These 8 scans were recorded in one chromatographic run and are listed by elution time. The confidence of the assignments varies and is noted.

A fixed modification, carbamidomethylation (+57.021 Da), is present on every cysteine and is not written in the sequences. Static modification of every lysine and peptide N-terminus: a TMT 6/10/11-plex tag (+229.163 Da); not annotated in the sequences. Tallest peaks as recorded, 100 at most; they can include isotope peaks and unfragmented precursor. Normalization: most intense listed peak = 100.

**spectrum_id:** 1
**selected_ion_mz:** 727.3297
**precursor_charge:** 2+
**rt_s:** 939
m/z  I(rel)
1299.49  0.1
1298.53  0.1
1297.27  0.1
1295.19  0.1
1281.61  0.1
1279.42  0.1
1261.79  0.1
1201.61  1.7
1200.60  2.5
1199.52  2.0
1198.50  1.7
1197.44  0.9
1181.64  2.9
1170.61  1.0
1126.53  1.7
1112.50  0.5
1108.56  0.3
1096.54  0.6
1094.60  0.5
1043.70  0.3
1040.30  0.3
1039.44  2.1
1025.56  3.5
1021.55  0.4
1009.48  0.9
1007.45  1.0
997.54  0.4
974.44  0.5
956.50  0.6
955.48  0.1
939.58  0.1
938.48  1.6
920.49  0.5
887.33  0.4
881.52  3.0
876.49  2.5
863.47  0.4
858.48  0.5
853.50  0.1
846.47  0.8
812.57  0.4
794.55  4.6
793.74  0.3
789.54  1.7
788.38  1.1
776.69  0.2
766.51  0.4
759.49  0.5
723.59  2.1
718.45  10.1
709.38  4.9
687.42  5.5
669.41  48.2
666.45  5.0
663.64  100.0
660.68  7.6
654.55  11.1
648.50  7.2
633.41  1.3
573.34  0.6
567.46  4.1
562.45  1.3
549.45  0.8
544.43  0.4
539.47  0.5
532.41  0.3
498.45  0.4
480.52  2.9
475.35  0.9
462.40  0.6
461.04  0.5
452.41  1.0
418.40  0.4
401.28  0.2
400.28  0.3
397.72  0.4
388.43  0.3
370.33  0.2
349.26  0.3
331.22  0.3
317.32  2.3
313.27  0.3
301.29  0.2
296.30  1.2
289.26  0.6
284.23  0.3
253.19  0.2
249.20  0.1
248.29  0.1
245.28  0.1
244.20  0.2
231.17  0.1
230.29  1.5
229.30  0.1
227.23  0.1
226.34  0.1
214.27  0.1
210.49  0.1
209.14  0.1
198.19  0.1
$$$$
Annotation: precursor-H2O^2 (718.45) | b4-H2O (648.50) | b4 (666.45) | b6 (794.55) | b3 (567.46) | b9 (1025.56) | b7 (881.52) | b11-H3PO4 (1181.64) | b2 (480.52) | y10-H3PO4 (876.49) | b1 (317.32) | y11-H3PO4 (1039.44) | b5 (723.59) | y11-H3PO4 13C (1040.30)
Peptide: SYSVGASGSSS[+79.9663]R
Posterior probability: 0.45
Close rivals: SYSVGASGSS[+79.9663]SR (confidence 0.45); SYSVGASGS[+79.9663]SSR (confidence 0.10)
Localization is not certain.

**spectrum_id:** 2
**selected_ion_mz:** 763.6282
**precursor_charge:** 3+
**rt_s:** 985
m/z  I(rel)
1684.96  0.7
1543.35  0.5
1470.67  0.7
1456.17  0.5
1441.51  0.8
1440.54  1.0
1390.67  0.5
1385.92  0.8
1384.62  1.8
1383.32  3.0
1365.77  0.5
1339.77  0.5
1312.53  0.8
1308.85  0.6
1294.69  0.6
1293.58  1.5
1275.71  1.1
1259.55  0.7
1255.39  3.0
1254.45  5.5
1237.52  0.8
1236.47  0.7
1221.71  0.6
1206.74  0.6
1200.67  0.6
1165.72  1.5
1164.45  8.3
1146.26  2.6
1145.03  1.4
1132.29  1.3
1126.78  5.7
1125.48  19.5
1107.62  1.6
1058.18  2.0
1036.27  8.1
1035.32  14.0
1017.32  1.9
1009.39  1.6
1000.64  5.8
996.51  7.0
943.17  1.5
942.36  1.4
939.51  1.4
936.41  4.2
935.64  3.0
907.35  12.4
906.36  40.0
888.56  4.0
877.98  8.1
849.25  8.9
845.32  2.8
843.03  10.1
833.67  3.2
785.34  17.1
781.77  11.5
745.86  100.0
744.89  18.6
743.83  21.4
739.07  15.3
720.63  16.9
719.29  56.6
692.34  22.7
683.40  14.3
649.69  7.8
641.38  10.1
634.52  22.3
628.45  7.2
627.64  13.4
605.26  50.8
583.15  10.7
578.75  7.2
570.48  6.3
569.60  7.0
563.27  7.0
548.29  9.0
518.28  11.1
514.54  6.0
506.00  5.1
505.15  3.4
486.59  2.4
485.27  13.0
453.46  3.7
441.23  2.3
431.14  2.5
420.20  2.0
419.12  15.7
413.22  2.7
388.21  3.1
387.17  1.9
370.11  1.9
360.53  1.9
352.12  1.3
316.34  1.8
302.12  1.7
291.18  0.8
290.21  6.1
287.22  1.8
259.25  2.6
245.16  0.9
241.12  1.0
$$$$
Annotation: y5 (605.26) | y8 (906.36) | b10^2 (692.34) | b8 (1125.48) | b11^2 (720.63) | y3 (419.12) | b5 (739.07) | b10-H2O^2 (683.40) | y9 (1035.32) | b9^2 (627.64) | b3 (485.27) | y8 13C (907.35) | y9^2 (518.28) | y10^2 (583.15) | b13^2 (843.03) | b5-H3PO4 (641.38) | y4 (548.29) | y7 (849.25) | y10 (1164.45) | y9 13C (1036.27) | b9-H3PO4^2 (578.75) | b7 (996.51) | y2 (290.21) | b16^2 (1000.64) | b9 (1254.45) | b9 13C (1255.39) | a1 (259.25) | b17^2 (1058.18) | y3 13C (420.20)
Peptide: GPTSS[+79.9663]PCEEEGDEGEEDR
Posterior probability: 0.70
Close rivals: GPTS[+79.9663]SPCEEEGDEGEEDR (confidence 0.25)
Localization is not certain.

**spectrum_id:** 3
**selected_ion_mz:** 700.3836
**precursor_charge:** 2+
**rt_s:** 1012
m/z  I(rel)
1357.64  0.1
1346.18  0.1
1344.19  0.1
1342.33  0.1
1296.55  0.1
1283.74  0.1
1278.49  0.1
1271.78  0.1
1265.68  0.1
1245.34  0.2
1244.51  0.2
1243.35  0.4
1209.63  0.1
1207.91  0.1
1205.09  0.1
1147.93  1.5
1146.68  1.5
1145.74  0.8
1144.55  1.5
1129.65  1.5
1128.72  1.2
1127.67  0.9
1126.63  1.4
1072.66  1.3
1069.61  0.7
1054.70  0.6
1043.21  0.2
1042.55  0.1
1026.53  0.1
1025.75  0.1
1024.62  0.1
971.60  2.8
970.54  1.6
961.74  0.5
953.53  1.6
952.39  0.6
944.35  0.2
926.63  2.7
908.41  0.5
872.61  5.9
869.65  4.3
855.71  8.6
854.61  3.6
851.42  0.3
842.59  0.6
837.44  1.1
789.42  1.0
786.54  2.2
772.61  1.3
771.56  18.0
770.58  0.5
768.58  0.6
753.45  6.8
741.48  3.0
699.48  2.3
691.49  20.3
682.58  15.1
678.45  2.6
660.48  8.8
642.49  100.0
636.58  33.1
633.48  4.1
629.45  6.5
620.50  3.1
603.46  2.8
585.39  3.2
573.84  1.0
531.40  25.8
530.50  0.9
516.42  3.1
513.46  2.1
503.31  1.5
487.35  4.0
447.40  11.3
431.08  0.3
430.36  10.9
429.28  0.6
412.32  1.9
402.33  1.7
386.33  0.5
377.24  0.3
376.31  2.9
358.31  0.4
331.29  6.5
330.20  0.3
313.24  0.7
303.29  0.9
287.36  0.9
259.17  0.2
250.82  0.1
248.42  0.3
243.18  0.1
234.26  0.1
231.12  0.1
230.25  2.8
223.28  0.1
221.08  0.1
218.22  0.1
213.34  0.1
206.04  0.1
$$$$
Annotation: b3 (531.40) | precursor-H2O^2 (691.49) | y6-H3PO4 (771.56) | y2 (447.40) | b2 (430.36) | b7-H3PO4 (855.71) | b1 (331.29) | y7-H3PO4 (872.61) | y6 (869.65) | y3-H3PO4 (516.42) | y1 (376.31) | y4-H3PO4 (603.46) | y8-H3PO4 (971.60) | b8-H3PO4 (926.63) | b6 (786.54) | b3-H2O (513.46) | y6-H3PO4 13C (772.61) | y1 13C (377.24)
Peptide: TVTPASS[+79.9663]AK
Posterior probability: 0.95
Close rivals: none

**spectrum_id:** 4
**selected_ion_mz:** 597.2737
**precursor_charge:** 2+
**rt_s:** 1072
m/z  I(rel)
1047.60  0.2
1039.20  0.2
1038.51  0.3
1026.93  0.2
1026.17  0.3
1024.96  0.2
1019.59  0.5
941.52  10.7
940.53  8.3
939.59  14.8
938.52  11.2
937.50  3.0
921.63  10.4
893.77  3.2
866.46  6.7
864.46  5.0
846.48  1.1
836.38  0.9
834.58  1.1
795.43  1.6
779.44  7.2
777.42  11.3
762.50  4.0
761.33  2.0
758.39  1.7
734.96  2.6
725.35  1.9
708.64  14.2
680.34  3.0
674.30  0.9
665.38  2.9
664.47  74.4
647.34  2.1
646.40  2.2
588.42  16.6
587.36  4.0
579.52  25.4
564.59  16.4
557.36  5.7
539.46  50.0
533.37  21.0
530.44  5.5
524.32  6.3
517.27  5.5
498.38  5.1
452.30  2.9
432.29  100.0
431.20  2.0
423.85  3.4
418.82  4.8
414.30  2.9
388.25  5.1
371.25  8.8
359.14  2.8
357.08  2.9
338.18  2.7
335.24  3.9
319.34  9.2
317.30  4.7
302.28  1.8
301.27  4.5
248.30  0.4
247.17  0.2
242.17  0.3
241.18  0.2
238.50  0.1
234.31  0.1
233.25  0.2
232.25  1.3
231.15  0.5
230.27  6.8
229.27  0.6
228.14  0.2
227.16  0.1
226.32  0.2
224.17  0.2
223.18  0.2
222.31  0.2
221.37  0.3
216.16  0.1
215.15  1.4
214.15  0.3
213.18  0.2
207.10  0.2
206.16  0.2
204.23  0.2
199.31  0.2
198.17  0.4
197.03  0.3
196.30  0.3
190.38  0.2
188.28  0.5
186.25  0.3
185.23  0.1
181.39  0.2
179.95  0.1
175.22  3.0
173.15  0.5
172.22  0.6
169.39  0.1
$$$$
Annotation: b2 (432.29) | y6-H3PO4 (664.47) | precursor-H2O^2 (588.42) | b4 (708.64) | b5-H2O (777.42) | b7-H3PO4 (921.63) | y7-H3PO4 (779.44) | a3 (517.27) | y4-H3PO4 (388.25) | b6-H3PO4 (864.46) | b1 (317.30) | y3-H3PO4 (301.27) | y6 (762.50) | y1 (175.22) | a4 (680.34) | b2-H2O (414.30) | y6-H3PO4 13C (665.38)
Peptide: SDLYSS[+79.9663]GR
Posterior probability: 0.50
Close rivals: SDLYS[+79.9663]SGR (confidence 0.45)
Localization is not certain.

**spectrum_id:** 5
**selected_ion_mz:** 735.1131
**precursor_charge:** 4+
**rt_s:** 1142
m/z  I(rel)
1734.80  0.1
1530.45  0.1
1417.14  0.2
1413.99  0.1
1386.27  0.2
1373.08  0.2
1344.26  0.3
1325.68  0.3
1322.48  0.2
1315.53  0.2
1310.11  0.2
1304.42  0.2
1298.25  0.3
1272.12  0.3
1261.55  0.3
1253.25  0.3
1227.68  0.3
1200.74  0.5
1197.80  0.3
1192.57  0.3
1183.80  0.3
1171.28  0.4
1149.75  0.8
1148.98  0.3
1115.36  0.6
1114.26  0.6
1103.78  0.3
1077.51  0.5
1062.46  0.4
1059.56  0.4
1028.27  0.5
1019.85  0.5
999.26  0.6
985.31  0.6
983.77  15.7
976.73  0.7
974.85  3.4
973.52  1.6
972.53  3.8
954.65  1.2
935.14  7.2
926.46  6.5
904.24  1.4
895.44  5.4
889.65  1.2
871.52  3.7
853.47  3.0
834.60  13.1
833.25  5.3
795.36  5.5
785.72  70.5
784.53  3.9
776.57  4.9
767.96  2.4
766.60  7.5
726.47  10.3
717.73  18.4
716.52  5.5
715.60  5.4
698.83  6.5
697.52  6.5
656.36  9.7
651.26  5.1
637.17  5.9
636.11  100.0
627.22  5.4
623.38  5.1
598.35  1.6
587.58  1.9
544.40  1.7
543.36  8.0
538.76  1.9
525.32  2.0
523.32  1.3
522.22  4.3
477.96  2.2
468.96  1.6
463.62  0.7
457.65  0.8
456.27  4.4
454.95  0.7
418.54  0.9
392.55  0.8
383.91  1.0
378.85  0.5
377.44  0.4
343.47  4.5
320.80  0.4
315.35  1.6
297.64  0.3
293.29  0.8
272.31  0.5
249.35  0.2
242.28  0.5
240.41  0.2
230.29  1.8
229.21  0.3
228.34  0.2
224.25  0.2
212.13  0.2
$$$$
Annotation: y11^2 (636.11) | b14-H3PO4^2 (785.72) | y17^2 (983.77) | b14^2 (834.60) | y17^3 (656.36) | b3 (543.36) | b5 (697.52) | y24-H3PO4^3 (833.25) | y5 (651.26) | b1 (343.47) | b2 (456.27) | y4 (522.22) | b6 (784.53) | b8 (972.53) | b7 (871.52) | b7-H2O (853.47) | b3 13C (544.40) | b8 13C (973.52) | y4 13C (523.32)
Peptide: IISPGSSTPSSTRS[+79.9663]PPPGRDESYPR
Posterior probability: 0.85
Close rivals: IISPGSSTPSS[+79.9663]TRSPPPGRDESYPR (confidence 0.05); IISPGSSTPS[+79.9663]STRSPPPGRDESYPR (confidence 0.05)
Localization is not certain.

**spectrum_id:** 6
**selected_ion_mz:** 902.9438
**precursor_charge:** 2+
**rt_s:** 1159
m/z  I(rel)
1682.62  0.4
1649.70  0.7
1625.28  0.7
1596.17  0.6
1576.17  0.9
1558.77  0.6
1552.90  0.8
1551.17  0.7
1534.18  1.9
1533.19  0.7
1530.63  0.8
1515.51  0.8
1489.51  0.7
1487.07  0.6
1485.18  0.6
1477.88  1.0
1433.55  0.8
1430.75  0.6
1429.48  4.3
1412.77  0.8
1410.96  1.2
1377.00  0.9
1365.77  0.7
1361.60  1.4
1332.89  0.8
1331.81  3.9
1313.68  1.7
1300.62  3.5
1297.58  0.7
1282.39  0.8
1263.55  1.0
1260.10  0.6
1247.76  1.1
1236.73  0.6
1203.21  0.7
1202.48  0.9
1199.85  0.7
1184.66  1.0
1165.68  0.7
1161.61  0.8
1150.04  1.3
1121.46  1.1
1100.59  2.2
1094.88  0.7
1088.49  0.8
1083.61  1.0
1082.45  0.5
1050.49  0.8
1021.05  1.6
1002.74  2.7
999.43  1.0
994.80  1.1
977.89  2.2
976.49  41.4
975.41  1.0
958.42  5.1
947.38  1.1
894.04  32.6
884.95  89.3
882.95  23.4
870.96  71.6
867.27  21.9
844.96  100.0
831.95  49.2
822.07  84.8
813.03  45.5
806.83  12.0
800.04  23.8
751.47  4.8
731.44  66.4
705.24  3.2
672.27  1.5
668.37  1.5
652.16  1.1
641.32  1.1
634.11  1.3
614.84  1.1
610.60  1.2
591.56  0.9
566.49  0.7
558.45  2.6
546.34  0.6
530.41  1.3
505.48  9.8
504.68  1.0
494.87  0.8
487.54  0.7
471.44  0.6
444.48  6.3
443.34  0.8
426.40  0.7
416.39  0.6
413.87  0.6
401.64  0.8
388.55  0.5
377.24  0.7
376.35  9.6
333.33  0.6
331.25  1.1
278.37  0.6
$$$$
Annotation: y4 (731.44) | b7-H3PO4 (976.49) | precursor-H2O^2 (894.04) | b5 (806.83) | y2 (505.48) | y1 (376.35) | b2 (444.48) | b10 (1429.48) | b10-H3PO4 (1331.81) | b9 (1300.62) | b4 (705.24) | y7-H3PO4 (1002.74) | b3 (558.45) | y7 (1100.59) | b10-H3PO4 13C (1332.89) | y1 13C (377.24)
Peptide: TLNM[+15.9949]TTS[+79.9663]PEEK
Posterior probability: 0.90
Close rivals: TLNM[+15.9949]TT[+79.9663]SPEEK (confidence 0.10)
Localization is not certain.

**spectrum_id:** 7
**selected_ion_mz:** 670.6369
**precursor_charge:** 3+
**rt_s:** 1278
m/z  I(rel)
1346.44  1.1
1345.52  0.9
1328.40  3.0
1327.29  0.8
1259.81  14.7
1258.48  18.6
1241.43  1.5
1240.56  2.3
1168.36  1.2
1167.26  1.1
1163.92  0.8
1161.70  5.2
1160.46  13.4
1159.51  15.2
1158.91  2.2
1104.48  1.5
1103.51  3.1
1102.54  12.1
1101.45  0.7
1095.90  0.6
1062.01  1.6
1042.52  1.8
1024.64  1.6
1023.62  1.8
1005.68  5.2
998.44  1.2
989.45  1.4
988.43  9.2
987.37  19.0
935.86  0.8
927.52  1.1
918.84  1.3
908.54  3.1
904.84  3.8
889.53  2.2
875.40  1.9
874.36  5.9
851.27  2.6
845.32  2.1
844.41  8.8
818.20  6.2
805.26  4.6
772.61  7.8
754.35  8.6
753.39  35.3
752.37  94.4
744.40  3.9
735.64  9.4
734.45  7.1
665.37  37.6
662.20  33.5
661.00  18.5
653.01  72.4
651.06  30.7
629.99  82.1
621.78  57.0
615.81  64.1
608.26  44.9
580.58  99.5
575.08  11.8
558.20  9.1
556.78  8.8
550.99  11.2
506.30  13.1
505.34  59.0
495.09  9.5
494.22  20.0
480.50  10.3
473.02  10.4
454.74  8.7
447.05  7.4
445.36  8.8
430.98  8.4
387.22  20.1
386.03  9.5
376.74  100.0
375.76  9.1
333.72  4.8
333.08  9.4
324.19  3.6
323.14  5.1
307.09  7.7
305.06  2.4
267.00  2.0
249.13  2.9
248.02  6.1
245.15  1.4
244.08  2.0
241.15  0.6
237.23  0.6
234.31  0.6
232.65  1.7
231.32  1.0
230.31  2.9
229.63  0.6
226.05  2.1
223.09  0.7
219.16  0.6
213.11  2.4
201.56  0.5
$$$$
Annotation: y4^2 (376.74) | b8^2 (580.58) | y4 (752.37) | b9^2 (629.99) | y2 (505.34) | y3 (665.37) | b6^2 (494.22) | b6 (987.37) | b9 (1258.48) | b8 (1159.51) | b8 13C (1160.46) | y2 13C (506.30) | b7 (1102.54) | b6 13C (988.43) | b6-H3PO4^2 (445.36) | y6^2 (454.74) | b5 (874.36) | b11-H2O^2 (744.40) | y6 (908.54) | b7 13C (1103.51) | b9-H2O (1240.56) | b6-H3PO4 (889.53) | b5 13C (875.40) | b9-H2O 13C (1241.43) | b10 (1345.52)
Peptide: S[+79.9663]QSM[+15.9949]DIDGVSCEK
Posterior probability: 0.55
Close rivals: SQS[+79.9663]M[+15.9949]DIDGVSCEK (confidence 0.40)
Localization is not certain.

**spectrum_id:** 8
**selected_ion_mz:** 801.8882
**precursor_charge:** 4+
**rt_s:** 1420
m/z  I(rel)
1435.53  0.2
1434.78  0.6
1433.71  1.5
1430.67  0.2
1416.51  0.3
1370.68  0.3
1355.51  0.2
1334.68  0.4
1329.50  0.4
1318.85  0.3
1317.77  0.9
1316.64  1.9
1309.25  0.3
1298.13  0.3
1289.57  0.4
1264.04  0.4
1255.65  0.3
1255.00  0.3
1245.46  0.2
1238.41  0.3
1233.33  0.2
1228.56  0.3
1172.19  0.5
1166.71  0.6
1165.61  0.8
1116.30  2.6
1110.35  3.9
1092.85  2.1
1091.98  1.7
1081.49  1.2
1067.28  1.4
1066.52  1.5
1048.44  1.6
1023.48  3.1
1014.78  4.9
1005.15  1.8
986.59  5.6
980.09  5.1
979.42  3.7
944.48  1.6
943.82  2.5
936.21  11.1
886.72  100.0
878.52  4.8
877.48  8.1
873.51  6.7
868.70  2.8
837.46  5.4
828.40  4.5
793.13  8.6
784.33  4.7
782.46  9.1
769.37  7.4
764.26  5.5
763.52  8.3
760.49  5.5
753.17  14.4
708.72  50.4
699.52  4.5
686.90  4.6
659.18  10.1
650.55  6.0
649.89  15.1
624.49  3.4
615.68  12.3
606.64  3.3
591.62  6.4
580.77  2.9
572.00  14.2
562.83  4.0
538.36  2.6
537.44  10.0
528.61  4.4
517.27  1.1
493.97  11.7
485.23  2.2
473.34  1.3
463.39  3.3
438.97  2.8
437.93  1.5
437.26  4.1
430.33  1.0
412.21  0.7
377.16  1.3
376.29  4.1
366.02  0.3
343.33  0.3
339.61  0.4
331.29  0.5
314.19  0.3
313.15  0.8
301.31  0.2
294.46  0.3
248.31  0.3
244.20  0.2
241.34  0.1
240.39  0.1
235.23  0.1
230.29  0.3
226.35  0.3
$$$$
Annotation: y14^2 (886.72) | y17-H3PO4^3 (649.89) | b7^2 (493.97) | y15^2 (936.21) | b8^2 (537.44) | y14-H2O^2 (877.48) | b6 (873.51) | b7 (986.59) | b5 (760.49) | y14-H3PO4^2 (837.46) | y1 (376.29) | y19^2 (1110.35) | y16^2 (979.42) | y2 (463.39) | y6^2 (438.97) | b20-H3PO4^2 (1116.30) | y1 13C (377.16)
Peptide: ASEENLLSSSSVPSADRDSS[+79.9663]PTTNSK
Posterior probability: 0.75
Close rivals: ASEENLLSSSSVPSADRDSSPTT[+79.9663]NSK (confidence 0.05); ASEENLLSSSSVPSADRDSSPT[+79.9663]TNSK (confidence 0.05); ASEENLLSSSSVPSADRDSSPTTNS[+79.9663]K (confidence 0.05)
Localization is not certain.

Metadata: The sample was sourced from Homo sapiens. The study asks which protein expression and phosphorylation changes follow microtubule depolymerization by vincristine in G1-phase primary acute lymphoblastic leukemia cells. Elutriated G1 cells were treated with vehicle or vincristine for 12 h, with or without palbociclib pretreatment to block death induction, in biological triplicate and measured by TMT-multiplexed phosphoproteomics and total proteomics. RIPA lysis, FASP trypsin/LysC digestion, TMT10-plex labelling, TiO2 and Fe-NTA phosphopeptide enrichment, basic pH RP fractionation into 18 super-fractions, nanoLC C18, Orbitrap Fusion Lumos SPS-MS3. The sample: strain: ALL-5 primary acute lymphoblastic leukemia cells; material: cells (G1 phase, elutriated); health: acute lymphoblastic leukemia; medium: Iscove's Modified Dulbecco's Medium with supplements; extract: phosphopeptide enriched (TiO2 and Fe-NTA). Digestion of the proteins employed trypsin. Spectra from Orbitrap Fusion Lumos. Fragment m/z values are accurate only to about 0.5.